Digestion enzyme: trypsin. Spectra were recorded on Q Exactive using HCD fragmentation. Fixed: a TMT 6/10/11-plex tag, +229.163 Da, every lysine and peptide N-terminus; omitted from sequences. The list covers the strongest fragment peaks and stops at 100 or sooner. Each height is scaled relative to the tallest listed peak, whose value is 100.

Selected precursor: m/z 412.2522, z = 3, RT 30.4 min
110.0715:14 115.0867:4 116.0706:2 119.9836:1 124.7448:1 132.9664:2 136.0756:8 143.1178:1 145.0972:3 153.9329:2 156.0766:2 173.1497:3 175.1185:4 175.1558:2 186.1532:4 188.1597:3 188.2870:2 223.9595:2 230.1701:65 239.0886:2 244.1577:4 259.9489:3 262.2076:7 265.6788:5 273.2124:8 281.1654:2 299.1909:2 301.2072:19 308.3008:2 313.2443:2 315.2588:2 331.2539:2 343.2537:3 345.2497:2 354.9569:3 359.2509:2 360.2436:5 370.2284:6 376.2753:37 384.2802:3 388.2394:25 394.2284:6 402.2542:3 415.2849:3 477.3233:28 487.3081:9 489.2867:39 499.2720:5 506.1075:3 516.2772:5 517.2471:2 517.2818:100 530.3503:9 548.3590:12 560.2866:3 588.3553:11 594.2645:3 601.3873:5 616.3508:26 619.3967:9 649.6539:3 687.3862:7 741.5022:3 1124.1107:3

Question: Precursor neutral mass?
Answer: Applying (m/z − 1.00728) × 3 yields 1233.735 Da.

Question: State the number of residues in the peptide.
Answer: It contains 8 residues.

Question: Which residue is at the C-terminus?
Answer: Lysine (K).

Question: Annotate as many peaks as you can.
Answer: 376.2753 y1, 477.3233 y2, 548.3590 y3, 619.3967 y4, 301.2072 b1, 388.2394 b2, 517.2818 b3, 616.3508 b4, 687.3862 b5, 359.2509 y1-NH3, 530.3503 y3-H2O, 265.6788 y3-H2O^2, 601.3873 y4-H2O, 370.2284 b2-H2O, 499.2720 b3-H2O, 273.2124 a1, 360.2436 a2, 489.2867 a3, 588.3553 a4, 230.1701 whole tag

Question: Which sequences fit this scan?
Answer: ASEVAATK
Probability correct: 99%

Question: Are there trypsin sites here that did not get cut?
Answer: No missed cleavages.

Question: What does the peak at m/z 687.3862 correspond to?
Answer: The m/z 687.3862 peak is b5, meaning the first 5 residues (ASEVA), charge 1+.